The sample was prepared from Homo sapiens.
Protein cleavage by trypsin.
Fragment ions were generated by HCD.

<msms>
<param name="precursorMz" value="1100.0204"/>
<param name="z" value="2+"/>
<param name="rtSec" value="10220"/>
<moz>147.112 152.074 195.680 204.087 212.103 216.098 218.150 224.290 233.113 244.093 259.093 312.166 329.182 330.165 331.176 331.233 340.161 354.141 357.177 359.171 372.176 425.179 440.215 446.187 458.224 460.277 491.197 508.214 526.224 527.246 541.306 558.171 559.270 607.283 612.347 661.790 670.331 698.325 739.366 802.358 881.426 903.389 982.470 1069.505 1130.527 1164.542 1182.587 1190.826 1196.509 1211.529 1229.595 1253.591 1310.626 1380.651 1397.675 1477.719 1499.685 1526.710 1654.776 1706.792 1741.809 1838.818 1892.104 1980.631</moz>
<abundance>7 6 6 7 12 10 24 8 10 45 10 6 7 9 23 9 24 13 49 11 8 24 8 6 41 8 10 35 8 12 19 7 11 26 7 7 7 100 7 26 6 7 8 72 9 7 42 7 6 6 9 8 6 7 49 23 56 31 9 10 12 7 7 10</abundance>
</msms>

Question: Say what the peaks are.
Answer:
147.11,y1 +K
218.15,y2 +A
331.23,y3 +L
460.28,y4 +E
881.43,y7 +YEE
982.47,y8 +T
1069.51,y9 +S
1182.59,y10 +I
1397.68,y12 +SQ
1526.71,y13 +E
1654.78,y14 +Q
1741.81,y15 +S
244.09,b2 +[+43.0058]-AE
357.18,b3 +L
458.22,b4 +T
802.36,b7 +SQE
1130.53,b10 +SQI
1380.65,y12-NH3
440.22,b4-H2O
527.25,b5-H2O
216.10,a2
329.18,a3
259.09,int EE
372.18,int EEL
446.19,int TSQE

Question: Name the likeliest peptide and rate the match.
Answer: {"[+43.0058]-AELTSQESQISTYEEELAK": "99%"}

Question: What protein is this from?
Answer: Epidermal growth factor receptor substrate 15 (EPS15, P42566), residues 431 to 449.